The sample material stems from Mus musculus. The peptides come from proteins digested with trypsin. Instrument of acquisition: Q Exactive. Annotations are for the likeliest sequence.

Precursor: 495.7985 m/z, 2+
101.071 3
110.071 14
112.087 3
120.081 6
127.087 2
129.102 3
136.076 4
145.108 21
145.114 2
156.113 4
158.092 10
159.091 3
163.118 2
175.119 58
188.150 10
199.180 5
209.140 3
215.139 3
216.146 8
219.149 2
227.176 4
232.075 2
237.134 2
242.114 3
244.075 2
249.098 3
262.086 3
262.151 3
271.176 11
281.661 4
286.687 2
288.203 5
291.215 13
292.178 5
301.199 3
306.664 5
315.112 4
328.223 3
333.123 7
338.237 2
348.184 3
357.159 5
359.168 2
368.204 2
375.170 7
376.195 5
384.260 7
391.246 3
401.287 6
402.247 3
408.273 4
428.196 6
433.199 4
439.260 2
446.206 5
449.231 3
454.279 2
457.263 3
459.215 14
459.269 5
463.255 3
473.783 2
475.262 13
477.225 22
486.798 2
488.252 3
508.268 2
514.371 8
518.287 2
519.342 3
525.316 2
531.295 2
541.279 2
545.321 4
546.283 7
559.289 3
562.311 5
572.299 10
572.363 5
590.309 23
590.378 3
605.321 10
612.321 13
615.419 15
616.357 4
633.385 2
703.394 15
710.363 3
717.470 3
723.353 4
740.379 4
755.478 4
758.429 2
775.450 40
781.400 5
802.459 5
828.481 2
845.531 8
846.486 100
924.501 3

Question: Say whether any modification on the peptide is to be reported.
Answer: Yes. The peptide carries the following: an iTRAQ 4-plex tag on the N-terminus and carbamidomethylation on C2.

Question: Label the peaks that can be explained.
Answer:
175.119,y1+
288.203,y2+
401.287,y3+
514.371,y4+
615.419,y5+
775.450,y6+
216.146,b1+
477.225,b3+
590.309,b4+
703.394,b5+
158.092,y1-NH3+
271.176,y2-NH3+
384.260,y3-NH3+
758.429,y6-NH3+
459.215,b3-H2O+
572.299,b4-H2O+
188.150,a1+
348.184,a2+
449.231,a3+
562.311,a4+
486.798,p-H2O++
328.223,internal TIL
357.159,internal C(+57.02)TI-H2O
375.170,internal C(+57.02)TI
488.252,internal C(+57.02)TIL
112.087,imm(R-NH3)
145.108,cleaved tag

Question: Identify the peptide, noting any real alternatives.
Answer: (+144.10)-AC(+57.02)TILLR, confident